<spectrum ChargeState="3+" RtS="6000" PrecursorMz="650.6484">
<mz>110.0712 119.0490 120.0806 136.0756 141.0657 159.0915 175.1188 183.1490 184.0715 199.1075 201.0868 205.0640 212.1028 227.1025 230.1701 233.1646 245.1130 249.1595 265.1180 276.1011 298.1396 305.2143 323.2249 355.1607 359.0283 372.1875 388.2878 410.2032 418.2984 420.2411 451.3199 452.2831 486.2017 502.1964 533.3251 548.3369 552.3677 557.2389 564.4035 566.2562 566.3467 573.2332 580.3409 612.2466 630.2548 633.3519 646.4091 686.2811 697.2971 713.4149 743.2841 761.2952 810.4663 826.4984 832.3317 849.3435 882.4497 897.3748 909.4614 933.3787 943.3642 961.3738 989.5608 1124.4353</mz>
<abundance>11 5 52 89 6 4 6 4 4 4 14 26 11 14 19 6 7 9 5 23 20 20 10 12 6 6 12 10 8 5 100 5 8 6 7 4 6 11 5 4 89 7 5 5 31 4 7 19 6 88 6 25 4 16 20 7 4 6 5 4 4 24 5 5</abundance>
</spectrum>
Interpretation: M[+15.9949]GAPEAGMAEYLFDK[+304.2071]
Confidence: firm
Could also be: none
Elemental formula: C80[13C]7H133N17[15N]2O27S2
Monoisotopic mass: 1948.9235 Da
Precursor mass error: -0.1 ppm
Bond coverage: 12 of 14
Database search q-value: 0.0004
Source protein: Ferritin heavy chain (Fth1, P09528)
Precursor neutral mass: 1948.923 Da
Interpreted peaks: {"y1": 451.3199, "y2": 566.3467, "immonium Y": 136.0756, "y3": 713.4149, "immonium F": 120.0806, "b7": 630.2548, "b2": 205.0640, "b8": 761.2952, "b10": 961.3738, "b3": 276.1011, "b9": 832.3317, "internal-APE": 298.1396, "whole tag": 305.2143, "y4": 826.4984, "internal-PE": 227.1025, "internal-EA": 201.0868, "internal-GAPE": 355.1607, "internal-PEAGMA": 557.2389, "b3-CH4SO": 212.1028, "internal-PEAGM": 486.2017, "b6": 573.2332, "b8-CH4SO": 697.2971, "b10-CH4SO": 897.3748, "b5": 502.1964, "b8-H2O": 743.2841, "b2-CH4SO": 141.0657, "b7-H2O": 612.2466, "b11": 1124.4353, "y5": 989.5608, "b7-CH4SO": 566.2562, "internal-PE-CO": 199.1075, "a10": 933.3787, "y2-H2O": 548.3369, "b10-H2O": 943.3642}

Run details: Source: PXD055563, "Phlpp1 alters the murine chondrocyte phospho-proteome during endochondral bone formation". Species of origin: Mus musculus. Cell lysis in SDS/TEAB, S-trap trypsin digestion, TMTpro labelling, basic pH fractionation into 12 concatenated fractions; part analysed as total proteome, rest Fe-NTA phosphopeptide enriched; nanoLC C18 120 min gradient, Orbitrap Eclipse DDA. Experimental condition: material: chondrocytes; extract: total protein (unenriched); fraction: 05. Cleaved with trypsin.